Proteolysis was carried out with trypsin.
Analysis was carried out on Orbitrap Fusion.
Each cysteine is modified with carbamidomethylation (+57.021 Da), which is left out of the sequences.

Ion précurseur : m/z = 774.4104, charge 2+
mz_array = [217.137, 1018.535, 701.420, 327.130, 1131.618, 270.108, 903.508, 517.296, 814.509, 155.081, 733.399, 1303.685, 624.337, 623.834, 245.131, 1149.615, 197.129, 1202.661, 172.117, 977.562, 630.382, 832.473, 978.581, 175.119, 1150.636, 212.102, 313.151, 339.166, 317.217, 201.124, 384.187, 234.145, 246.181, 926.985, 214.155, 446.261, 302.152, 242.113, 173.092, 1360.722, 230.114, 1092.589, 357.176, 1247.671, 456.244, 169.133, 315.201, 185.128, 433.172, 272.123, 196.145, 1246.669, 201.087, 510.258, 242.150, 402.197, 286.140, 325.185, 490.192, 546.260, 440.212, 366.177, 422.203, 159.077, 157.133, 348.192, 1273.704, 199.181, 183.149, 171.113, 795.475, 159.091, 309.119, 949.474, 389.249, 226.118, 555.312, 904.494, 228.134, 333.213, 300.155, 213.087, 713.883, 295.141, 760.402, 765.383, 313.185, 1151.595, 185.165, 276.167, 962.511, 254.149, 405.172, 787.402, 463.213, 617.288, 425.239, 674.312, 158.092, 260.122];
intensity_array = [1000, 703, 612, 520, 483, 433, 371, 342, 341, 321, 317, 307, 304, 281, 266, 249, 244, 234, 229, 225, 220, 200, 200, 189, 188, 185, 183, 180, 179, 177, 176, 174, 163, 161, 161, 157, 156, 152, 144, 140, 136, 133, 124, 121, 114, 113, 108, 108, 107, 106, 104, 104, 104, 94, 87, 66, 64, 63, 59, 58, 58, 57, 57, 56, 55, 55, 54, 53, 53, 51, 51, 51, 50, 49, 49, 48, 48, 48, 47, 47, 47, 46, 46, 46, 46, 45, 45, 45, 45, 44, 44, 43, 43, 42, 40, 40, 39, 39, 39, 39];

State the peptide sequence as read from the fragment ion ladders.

Since the precursor at m/z 774.4104 has charge 2+, its neutral mass is 1546.806 Da.

Series: y; read from: C-terminus; start: water plus a proton (19.018):
y2 246.181: +227.163 = a gap that fits K + V (order open)
y3 317.217: +71.036 = A
y4 446.261: +129.044 = E
y5 517.296: +71.035 = A
y6 630.382: +113.086 = L/I
y7 701.420: +71.038 = A
y8 814.509: +113.089 = L/I
y9 977.562: +163.053 = Y
y10 1092.589: +115.027 = D
y11 1149.615: +57.026 = G
y12 1246.669: +97.054 = P
y13 1303.685: +57.016 = G
What is left from the last y ion to MH+: 244.13 = a gap that fits F + P, or L/I + M (order open)

The b series is read from the N-terminus and starts from a proton (1.007):
b2 245.131: +244.124 = a gap that fits F + P, or L/I + M (order open)
b3 302.152: +57.021 = G

Reading, N- to C-terminus: [244.124 Da]GPGDYLALAEA[227.163 Da] (unresolved stretches are given as masses). Leu and Ile weigh the same, so both are written L.

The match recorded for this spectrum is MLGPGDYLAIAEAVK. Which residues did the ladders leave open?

ML weighs 244.125, for the gap of 244.124.
VK weighs 227.163, for the gap of 227.163.
Calculated mass 1546.807 Da; observed 1546.806 Da.

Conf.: very strong
Fragment annotation: 217.137 -> a2; 701.420 -> y7; 327.130 -> int GPGD; 270.108 -> int PGD; 517.296 -> y5; 814.509 -> y8; 1303.685 -> y13; 624.337 -> y12++ iso1; 623.834 -> y12++; 245.131 -> b2; 1149.615 -> y11; 977.562 -> y9; 630.382 -> y6; 212.102 -> int GPG; 317.217 -> y3; 246.181 -> y2; 446.261 -> y4; 302.152 -> b3; 1092.589 -> y10; 1247.671 -> y12 iso1; 433.172 -> int PGDY; 272.123 -> int AEA; 1246.669 -> y12; 325.185 -> int LGPG; 348.192 -> int YLA; 300.155 -> int EAV; 617.288 -> int PGDYLA